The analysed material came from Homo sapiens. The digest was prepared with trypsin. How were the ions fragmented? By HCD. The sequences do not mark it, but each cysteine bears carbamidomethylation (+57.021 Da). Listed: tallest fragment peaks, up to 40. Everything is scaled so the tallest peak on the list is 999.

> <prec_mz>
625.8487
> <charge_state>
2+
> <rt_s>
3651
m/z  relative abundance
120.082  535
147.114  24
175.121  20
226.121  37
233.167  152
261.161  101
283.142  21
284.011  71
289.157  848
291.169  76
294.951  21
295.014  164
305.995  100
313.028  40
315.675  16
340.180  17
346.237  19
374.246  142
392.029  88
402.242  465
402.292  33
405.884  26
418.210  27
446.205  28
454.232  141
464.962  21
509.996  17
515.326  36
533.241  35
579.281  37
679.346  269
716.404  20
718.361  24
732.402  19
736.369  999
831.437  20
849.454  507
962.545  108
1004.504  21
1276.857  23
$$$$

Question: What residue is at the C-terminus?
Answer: That is lysine (K).

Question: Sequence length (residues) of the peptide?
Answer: Residue count: 11.

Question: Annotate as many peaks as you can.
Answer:
y1 +K 147.114
y3 +SG 291.169
y4 +Y 454.232
y6 +PQ 679.346
y6^2 340.180
y7 +G 736.369
y8 +L 849.454
y9 +I 962.545
b2 +[Acetyl]-VF 289.157
b3 +I 402.242
b4 +L 515.326
y7-18 718.361
y8-18 831.437
a2 261.161
a3 374.246
int. PQ 226.121
int. GPQ 283.142
int. GPQY 446.205
int. PQYSG 533.241
imm. F 120.082

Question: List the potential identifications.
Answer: [Acetyl]-VFILGPQYSGK (confidence 99%)

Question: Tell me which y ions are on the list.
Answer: y1, y3, y4, y6, y7, y8 and y9.

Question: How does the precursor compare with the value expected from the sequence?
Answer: Error +9.7 ppm vs. calculated m/z 625.8426.